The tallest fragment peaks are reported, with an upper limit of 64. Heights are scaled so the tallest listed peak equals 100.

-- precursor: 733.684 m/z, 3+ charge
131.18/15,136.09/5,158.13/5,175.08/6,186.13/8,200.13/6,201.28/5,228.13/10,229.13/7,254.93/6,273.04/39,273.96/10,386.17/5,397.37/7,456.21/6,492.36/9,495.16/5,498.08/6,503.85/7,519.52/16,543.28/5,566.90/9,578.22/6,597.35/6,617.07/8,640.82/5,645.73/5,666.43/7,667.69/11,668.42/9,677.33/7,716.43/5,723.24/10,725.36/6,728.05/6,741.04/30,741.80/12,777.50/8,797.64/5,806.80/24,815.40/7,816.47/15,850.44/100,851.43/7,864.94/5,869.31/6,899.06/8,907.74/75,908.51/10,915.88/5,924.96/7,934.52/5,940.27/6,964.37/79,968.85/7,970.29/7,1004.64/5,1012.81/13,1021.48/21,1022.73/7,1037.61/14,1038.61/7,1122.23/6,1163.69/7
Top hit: [Carbamidomethyl]-TNLDSMFTC[Carbamidomethyl]TRPLIEGMR 85%
Elemental formula: C91H151N27O30S3
Calculated monoisotopic mass: 2198.0282 Da
Share of listed intensity explained: 45%
Observed mass: 2198.030 Da
Fragment matches: 964.37 [y16++]; 907.74 [y15++]; 273.04 [b2]; 741.04 [y12++]; 806.80 [y13++]; 1021.48 [y17++]; 131.18 [a1]; 1012.81 [b17++ or y17-NH3++]; 667.69 [y11++]; 566.90 [y14+++]; 492.36 [y4]; 617.07 [y10++]; 815.40 [y7]; 175.08 [y1]; 386.17 [b3]; 158.13 [y1-NH3]

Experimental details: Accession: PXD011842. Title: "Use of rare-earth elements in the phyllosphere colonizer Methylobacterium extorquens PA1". Source species: Methylorubrum extorquens PA1. Experimental condition: strain: PA1; material: bacterial cells. The sample was digested using trypsin. The mass spectrometer used was Orbitrap Fusion, with HCD as the fragmentation method. Fragment m/z values are accurate only to about 0.5.